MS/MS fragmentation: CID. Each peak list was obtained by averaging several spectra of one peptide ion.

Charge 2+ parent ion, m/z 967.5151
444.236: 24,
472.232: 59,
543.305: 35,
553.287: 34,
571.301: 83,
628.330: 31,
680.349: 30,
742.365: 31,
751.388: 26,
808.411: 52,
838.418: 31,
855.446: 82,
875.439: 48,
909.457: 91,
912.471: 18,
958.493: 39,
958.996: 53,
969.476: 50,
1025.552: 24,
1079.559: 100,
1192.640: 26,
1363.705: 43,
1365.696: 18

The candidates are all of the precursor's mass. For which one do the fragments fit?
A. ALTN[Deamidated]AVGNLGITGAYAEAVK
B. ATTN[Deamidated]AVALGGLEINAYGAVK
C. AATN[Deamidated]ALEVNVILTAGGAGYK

A; ALTN[Deamidated]AVGNLGITGAYAEAVK. Matching b and y ions: 15 for A, 0 for B and 0 for C.

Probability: 0.99
Fragment ions:
444.236 a5
472.232 b5
543.305 a6
553.287 b6-H2O
571.301 b6
628.330 b7
680.349 y6
742.365 b8
751.388 y7
808.411 y8
838.418 b9-NH3
855.446 b9
875.439 y18++
909.457 y9
912.471 b10
958.493 prec-H2O++
958.996 prec-NH3++
1025.552 b11
1079.559 y11
1192.640 y12
1363.705 y14